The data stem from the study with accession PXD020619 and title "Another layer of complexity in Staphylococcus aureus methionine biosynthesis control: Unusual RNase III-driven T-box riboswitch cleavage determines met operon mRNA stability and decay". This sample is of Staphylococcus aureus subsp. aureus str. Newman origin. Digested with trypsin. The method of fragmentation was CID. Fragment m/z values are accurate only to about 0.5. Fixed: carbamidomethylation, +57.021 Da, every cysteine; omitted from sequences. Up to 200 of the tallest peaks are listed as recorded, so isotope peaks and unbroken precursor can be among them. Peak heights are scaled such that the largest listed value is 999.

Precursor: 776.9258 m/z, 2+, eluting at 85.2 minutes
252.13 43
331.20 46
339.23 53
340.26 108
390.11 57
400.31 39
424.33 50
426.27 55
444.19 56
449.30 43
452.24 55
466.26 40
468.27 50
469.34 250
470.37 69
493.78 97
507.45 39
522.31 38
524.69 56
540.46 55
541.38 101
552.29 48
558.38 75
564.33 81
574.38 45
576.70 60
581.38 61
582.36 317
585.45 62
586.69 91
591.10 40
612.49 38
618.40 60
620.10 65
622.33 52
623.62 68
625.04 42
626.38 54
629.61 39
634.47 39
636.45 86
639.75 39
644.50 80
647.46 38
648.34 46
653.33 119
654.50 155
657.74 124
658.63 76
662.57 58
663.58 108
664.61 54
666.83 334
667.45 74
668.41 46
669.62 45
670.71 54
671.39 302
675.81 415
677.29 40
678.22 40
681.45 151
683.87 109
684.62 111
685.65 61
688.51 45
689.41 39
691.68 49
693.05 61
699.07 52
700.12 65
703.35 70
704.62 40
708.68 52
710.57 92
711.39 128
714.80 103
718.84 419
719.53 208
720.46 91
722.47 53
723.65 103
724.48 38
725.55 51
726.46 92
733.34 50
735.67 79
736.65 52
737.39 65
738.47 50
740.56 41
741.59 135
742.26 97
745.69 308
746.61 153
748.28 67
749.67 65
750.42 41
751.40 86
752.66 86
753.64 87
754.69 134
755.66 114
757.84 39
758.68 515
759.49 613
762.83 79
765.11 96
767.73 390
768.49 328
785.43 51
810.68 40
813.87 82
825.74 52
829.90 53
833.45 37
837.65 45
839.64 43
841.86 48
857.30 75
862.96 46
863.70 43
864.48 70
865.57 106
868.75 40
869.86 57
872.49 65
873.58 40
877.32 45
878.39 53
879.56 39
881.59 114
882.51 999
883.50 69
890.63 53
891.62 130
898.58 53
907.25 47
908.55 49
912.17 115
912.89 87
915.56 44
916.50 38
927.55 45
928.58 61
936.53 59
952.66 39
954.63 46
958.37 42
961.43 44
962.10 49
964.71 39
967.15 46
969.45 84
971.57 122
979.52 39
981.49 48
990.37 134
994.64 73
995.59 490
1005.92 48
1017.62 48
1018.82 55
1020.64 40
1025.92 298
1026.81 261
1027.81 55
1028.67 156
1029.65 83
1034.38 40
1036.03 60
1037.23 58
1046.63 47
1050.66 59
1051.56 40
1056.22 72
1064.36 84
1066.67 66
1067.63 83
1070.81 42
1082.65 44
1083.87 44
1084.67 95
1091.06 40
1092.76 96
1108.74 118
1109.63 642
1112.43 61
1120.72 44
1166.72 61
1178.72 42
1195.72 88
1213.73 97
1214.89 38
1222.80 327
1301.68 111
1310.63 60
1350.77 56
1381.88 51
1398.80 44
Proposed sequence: TTQLNINSVIENAK[Label:13C(6)15N(2)]
Probability: 99%
Runners-up: none
Mods: a heavy SILAC label on K14 | Error: +1.5 ppm | Bond coverage: 12 of 13 | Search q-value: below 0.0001 | Observed mass: 1551.837 Da | Order not fixed by the main ion series: N12-A13
Assigned peaks:
  882.51 y8
  1109.63 y10
  995.59 y9
  675.81 y12++
  767.73 parent-H2O++
  1222.80 y11
  582.36 y5
  671.39 b6
  469.34 y4
  681.45 y6
  971.57 b9
  653.33 b6-H2O
  340.26 y3
  541.38 b5-NH3
  1213.73 b11
  1084.67 b10
  726.46 y13++
  1195.72 b11-H2O
  751.40 y7-NH3
  1067.63 b10-NH3
  564.33 y5-H2O
  558.38 b5
  864.48 y8-H2O
  470.37 y4 M+1
  883.50 y8 M+1
  872.49 b8
  1350.77 y12
  444.19 b4
  452.24 y4-NH3
  426.27 b4-H2O
  785.43 b7
  331.20 b3
  1398.80 b13
  750.42 y7-H2O
  873.58 b8 M+1
  1214.89 b11 M+1